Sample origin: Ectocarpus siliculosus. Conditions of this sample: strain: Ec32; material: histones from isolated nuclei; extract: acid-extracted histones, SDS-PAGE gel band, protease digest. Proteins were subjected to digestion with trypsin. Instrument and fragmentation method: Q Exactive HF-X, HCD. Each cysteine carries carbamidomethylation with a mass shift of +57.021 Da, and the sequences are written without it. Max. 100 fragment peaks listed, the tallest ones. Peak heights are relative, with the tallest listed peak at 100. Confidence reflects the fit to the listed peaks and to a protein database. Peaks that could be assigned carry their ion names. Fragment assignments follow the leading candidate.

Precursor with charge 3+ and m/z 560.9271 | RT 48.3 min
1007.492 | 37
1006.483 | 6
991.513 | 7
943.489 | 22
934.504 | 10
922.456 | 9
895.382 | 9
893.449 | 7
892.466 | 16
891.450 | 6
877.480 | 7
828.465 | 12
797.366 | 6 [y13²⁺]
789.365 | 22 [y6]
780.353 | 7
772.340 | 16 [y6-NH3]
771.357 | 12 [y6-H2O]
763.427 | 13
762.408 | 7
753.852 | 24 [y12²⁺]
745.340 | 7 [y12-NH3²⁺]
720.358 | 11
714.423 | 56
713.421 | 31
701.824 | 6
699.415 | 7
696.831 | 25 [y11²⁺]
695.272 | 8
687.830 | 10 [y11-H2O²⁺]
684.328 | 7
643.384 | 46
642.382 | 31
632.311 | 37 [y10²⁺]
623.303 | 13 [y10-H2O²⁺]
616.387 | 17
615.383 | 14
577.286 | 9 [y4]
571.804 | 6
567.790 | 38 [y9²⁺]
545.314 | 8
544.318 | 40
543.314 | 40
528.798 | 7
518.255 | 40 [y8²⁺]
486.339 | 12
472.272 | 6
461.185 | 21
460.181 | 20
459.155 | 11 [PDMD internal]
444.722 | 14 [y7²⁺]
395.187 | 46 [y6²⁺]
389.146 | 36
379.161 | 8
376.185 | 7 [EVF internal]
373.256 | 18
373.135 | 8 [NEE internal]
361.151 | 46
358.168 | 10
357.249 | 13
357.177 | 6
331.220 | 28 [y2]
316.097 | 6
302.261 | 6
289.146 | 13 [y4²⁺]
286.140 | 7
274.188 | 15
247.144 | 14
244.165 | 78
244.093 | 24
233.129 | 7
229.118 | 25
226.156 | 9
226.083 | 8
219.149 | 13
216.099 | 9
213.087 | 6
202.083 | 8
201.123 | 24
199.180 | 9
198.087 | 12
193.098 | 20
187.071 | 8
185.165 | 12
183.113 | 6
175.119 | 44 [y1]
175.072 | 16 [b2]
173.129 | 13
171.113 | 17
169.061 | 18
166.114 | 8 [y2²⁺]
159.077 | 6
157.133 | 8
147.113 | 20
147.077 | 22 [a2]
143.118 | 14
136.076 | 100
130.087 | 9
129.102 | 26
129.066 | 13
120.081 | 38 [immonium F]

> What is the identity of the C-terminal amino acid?
Arginine (R).

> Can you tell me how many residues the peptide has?
Residue count: 14.

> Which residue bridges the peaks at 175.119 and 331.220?
Spacing 156.101 -> arginine (R), residue mass 156.101.

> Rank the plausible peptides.
SSNEEVFVPDMDRR (secure, 99%)